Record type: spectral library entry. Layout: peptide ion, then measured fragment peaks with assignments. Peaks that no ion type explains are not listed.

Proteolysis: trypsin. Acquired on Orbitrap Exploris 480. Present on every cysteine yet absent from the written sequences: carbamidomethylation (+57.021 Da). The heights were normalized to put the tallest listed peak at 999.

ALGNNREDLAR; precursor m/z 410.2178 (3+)
157.13 178 (a2) | 158.09 30 (y1-NH3) | 175.12 90 (y1) | 185.13 28 (b2) | 217.08 24 (int ED-CO) | 245.08 20 (int ED)
359.24 84 (y3) | 428.72 13 (y7-NH3 2+) | 474.27 32 (y4) | 513.76 14 (y9-H2O 2+) | 585.30 13 (y5-H2O) | 603.31 40 (y5)
856.43 27 (y7-NH3) | 873.45 31 (y7) | 970.47 23 (y8-NH3) | 987.50 53 (y8) | 1027.49 77 (y9-NH3) | 1044.52 999 (y9)
1157.60 172 (y10)
Probability correct: 0.99

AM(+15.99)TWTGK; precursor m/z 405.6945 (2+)
129.10 999 (y1-H2O) | 130.09 509 (y1-NH3) | 147.11 655 (y1) | 155.08 135 (b2-CH4SO) | 186.12 72 (y2-H2O) | 204.13 364 (y2)
219.08 262 (b2) | 287.65 90 (y5-H2O 2+) | 305.18 999 (y3) | 491.26 395 (y4) | 574.30 223 (y5-H2O) | 592.31 768 (y5)
675.34 170 (y6-CH4SO) | 721.33 286 (y6-H2O) | 739.34 127 (y6)
Probability correct: 0.99

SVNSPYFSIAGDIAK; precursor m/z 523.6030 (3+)
120.08 624 (F immonium) | 130.09 41 (y1-NH3) | 136.08 241 (Y immonium) | 147.11 107 (y1) | 159.11 670 (a2) | 174.09 38 (int NS-CO)
187.11 175 (b2) | 200.14 36 (y2-H2O) | 201.12 61 (y2-NH3) | 202.08 63 (int NS) | 218.15 196 (y2) | 233.13 161 (int PY-CO)
244.09 119 (int AGD) | 261.12 149 (int PY) | 286.14 50 (int GDI) | 301.15 45 (b3) | 329.18 90 (int SIAG) | 331.23 148 (y3)
348.16 49 (int SPY) | 357.18 115 (int IAGD) | 370.17 30 (b4-H2O) | 388.18 105 (b4) | 408.19 69 (int PYF) | 446.26 40 (y4)
467.22 70 (b5-H2O) | 485.23 61 (b5) | 495.22 72 (int SPYF) | 503.28 458 (y5) | 574.32 999 (y6) | 630.29 65 (b6-H2O)
631.27 60 (b6-NH3) | 648.30 132 (b6) | 687.40 277 (y7) | 774.43 509 (y8) | 864.38 99 (b8-H2O) | 903.49 54 (y9-H2O)
921.50 278 (y9) | 1084.56 105 (y10) | 1163.61 67 (y11-H2O) | 1181.62 110 (y11)
Probability correct: 0.99